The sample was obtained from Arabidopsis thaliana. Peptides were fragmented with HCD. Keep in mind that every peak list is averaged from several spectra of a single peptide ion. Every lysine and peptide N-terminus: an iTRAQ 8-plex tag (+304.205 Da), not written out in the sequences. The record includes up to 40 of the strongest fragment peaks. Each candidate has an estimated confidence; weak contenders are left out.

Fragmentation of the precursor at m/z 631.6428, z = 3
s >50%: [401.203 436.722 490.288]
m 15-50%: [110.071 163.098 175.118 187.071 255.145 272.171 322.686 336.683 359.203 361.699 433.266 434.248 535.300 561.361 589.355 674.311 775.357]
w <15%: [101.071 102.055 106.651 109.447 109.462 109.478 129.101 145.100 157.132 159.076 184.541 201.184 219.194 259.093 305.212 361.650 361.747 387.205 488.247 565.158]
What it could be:
* QGVLGEDDTGEESPR | 99%
PTMs: only the fixed ones
Formula: C70[13C]7H125N22[15N]O32
Calculated monoisotopic mass: 1891.9066 Da
Intensity explained: 38%
Cleavages seen: 9 of 14
Order not fixed by the main ion series: L4-D8, G10-E11
Labelled peaks:
y1 175.118
y2 272.171
y3 359.203
y4 488.247
y6 674.311
y7 775.357
b1 433.266
b2 490.288
b3 589.355
y2-NH3 255.145
a3 561.361
immonium Q 101.071
immonium E 102.055
cleaved tag 305.212